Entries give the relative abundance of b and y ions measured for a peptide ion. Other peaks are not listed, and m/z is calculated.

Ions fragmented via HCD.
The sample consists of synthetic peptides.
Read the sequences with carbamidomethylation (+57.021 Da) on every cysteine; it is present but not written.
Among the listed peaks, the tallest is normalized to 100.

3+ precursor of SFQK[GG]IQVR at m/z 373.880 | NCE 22
- 175.119 | 10 = y1
- 201.627 | 2 = y3^2
- 235.108 | 27 = b2
- 258.169 | 3 = y4^2
- 274.187 | 31 = y2
- 303.156 | 10 = b4^2
- 359.698 | 4 = b5^2
- 363.166 | 8 = b3
- 379.238 | 21 = y5^2
- 402.246 | 100 = y3
- 443.267 | 24 = y6^2
- 515.330 | 32 = y4
- 516.801 | 9 = y7^2
- 605.304 | 23 = b4
- 718.388 | 4 = b5
- 757.468 | 2 = y5

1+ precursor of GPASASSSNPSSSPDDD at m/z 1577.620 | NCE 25
- 461.151 | 11 = y4
- 548.183 | 5 = y5
- 759.327 | 25 = b9
- 819.300 | 100 = y8
- 856.380 | 5 = b10
- 933.343 | 20 = y9
- 943.412 | 15 = b11
- 1020.375 | 10 = y10
- 1030.444 | 25 = b12
- 1107.407 | 8 = y11
- 1117.476 | 60 = b13
- 1194.439 | 12 = y12
- 1265.476 | 8 = y13
- 1329.555 | 9 = b15
- 1352.508 | 5 = y14
- 1444.582 | 16 = b16

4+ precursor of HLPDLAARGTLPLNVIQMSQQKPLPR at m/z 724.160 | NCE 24
- 251.150 | 62 = b2
- 482.309 | 6 = y4
- 784.949 | 6 = b15^2
- 811.137 | 12 = y22^3
- 881.830 | 100 = y24^3
- 919.525 | 6 = y25^3